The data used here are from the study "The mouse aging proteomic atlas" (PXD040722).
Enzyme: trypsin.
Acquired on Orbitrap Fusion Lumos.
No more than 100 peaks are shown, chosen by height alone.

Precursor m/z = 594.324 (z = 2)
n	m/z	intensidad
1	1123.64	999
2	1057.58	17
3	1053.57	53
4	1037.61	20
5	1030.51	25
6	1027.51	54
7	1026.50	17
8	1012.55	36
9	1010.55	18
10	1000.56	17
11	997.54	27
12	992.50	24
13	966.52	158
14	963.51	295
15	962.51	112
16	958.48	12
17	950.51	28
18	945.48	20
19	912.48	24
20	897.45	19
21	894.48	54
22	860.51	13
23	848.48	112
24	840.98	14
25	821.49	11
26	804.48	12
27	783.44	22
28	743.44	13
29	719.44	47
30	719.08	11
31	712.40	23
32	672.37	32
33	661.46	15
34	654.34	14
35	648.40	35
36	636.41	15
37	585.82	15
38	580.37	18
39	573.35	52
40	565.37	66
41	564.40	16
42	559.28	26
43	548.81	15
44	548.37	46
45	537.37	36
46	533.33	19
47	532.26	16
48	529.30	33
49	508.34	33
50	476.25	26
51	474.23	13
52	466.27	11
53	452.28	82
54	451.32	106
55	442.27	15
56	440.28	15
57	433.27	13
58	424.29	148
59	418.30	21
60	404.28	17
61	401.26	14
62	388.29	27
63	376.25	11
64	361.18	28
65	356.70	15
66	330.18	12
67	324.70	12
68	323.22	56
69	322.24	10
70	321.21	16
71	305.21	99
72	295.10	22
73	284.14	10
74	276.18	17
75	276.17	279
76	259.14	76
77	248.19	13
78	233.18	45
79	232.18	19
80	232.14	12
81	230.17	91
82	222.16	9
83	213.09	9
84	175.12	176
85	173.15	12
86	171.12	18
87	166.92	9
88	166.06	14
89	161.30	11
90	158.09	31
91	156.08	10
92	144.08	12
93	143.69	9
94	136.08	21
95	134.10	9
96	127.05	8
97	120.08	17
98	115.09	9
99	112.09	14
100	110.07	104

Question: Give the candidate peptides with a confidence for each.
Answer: (tmtpro)-FLM(ox)AETR (almost certain)

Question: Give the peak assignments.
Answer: imm. R-17 at 112.09, imm. F at 120.08, y1-17 at 158.09, y1 at 175.12, y2-17 at 259.14, y2 at 276.17, whole tag at 305.21, a1 at 424.29, b1 at 452.28, y4 at 476.25, a2 at 537.37, y5-64 at 559.28, b2 at 565.37, prec-17^2 at 585.82, b3-64 at 648.40, y6-64 at 672.37, b3 at 712.40, b4-64 at 719.44, b4 at 783.44, b5-64 at 848.48, b5-18 at 894.48, b5 at 912.48

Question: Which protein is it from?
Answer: Ubiquitin-like modifier-activating enzyme 7 (Uba7, Q9DBK7), residues 137 to 143; number of other genes with the same peptide: 1.

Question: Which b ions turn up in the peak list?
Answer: b1, b2, b3, b4 and b5.

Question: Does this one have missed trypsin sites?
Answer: There are none.